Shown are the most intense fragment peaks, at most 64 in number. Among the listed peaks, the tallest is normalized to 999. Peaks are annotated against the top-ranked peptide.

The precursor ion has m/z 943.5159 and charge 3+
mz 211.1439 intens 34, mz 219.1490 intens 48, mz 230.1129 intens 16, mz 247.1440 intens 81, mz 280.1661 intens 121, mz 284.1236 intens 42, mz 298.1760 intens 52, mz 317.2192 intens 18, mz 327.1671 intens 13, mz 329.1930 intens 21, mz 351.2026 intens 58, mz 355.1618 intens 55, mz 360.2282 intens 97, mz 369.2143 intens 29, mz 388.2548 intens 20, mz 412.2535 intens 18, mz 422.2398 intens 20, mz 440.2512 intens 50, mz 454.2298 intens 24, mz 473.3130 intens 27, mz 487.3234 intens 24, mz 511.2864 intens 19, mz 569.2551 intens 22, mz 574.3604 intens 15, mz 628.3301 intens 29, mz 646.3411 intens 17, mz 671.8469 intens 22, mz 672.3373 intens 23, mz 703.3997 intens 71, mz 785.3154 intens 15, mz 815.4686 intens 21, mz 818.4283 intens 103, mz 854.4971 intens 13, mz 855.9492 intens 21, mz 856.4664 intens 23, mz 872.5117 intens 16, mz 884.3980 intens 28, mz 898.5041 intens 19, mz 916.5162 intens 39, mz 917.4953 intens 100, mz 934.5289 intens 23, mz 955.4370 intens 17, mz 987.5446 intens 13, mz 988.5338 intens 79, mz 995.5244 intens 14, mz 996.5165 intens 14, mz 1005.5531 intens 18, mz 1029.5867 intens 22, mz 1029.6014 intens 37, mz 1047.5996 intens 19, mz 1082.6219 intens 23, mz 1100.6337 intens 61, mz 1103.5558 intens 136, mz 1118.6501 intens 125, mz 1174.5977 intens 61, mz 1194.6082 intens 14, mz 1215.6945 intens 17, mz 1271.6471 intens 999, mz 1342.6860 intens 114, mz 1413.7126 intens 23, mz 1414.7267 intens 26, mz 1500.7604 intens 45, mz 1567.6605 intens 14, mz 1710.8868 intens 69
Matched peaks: 317.2192: y3 +GLK, 388.2548: y4 +A, 487.3234: y5 +V, 703.3997: y7 +SE, 818.4283: y8 +D, 917.4953: y9 +V, 988.5338: y10 +A, 1103.5558: y11 +D, 1174.5977: y12 +A, 1271.6471: y13 +P, 1342.6860: y14 +A, 671.8469: y14 2+, 1413.7126: y15 +A, 1500.7604: y16 +S, 1710.8868: y18 +PL, 855.9492: y18 2+, 247.1440: b2 +FV, 360.2282: b3 +L, 473.3130: b4 +I, 574.3604: b5 +T, 934.5289: b9, 1047.5996: b10 +L, 1118.6501: b11 +A, 1215.6945: b12 +P, 815.4686: b8-H2O, 916.5162: b9-H2O, 1029.6014: b10-H2O, 1100.6337: b11-H2O, 219.1490: a2, 211.1439: int(PL), 230.1129: int(SAA), 280.1661: int(PLS-H2O), 284.1236: int(PAD), 298.1760: int(PLS), 327.1671: int(SAAP), 355.1618: int(APAD), 369.2143: int(APLS), 440.2512: int(PLSAA), 454.2298: int(PADAV), 569.2551: int(PADAVD), 1414.7267: y15 M+1
Peptide call: FVLITSTATLAPLSAAPADAVDSEVAGLK (80%); FVLITSTATLAPLASAPADAVDSEVAGLK (15%)
More than one peptide fits the precursor and some of the fragments.

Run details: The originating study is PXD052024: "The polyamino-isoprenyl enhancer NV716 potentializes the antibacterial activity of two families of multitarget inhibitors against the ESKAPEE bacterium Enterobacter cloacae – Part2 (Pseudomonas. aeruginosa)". Sample organism: Pseudomonas aeruginosa BWHPSA046. Experimental condition: strain: PAO1; material: total cell lysate; extract: streptavidin enrichment of desthiobiotin-clicked proteins. Peptides were generated by digestion with trypsin. Spectra from Q Exactive Plus. Fragment peaks have been charge-reduced to 1+ wherever their charge could be determined.